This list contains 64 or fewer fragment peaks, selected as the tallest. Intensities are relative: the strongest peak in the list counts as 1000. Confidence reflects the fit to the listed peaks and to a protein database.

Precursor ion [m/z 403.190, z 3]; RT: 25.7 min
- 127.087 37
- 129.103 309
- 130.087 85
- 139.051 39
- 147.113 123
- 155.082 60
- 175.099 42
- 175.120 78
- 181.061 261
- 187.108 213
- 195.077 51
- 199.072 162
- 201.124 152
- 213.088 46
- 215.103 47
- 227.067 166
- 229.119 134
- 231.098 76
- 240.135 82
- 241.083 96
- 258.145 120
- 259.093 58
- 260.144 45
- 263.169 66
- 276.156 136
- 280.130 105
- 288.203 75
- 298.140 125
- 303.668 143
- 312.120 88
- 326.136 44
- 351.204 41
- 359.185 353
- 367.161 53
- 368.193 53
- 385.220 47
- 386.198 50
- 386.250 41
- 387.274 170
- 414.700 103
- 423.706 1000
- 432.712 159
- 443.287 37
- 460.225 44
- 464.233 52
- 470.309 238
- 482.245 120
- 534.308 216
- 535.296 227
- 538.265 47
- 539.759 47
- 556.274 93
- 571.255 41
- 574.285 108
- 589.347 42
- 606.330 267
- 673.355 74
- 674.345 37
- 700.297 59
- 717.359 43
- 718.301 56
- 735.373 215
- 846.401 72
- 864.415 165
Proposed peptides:
* EDVEEAMKEK | 99%
Modified residues: none
Calculated mass: 1206.5438 Da
Intensity explained: 62%
Cleavages seen: 8 of 9
Protein match: Coiled-coil domain-containing protein 83 (CCDC83, Q8IWF9)
Organism: Homo sapiens
Peaks accounted for: 147.113 y1, 276.156 y2, 535.296 y4, 606.330 y5, 303.668 y5 2+, 735.373 y6, 368.193 y6 2+, 864.415 y7, 432.712 y7 2+, 482.245 y8 2+, 539.759 y9 2+, 129.103 y1-H2O, 130.087 y1-NH3, 258.145 y2-H2O, 717.359 y6-H2O, 359.185 y6-H2O 2+, 846.401 y7-H2O, 423.706 y7-H2O 2+, 227.067 b2-H2O, 326.136 b3-H2O, 187.108 DV-CO internal, 201.124 VE-CO internal, 215.103 DV internal, 229.119 VE internal, 231.098 EE-CO internal, 241.083 EE-H2O internal, 259.093 EE internal, 260.144 MK internal, 460.225 EAMK internal

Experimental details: Source species: Homo sapiens. Enzyme used for proteolysis: trypsin. Fragmentation type: HCD.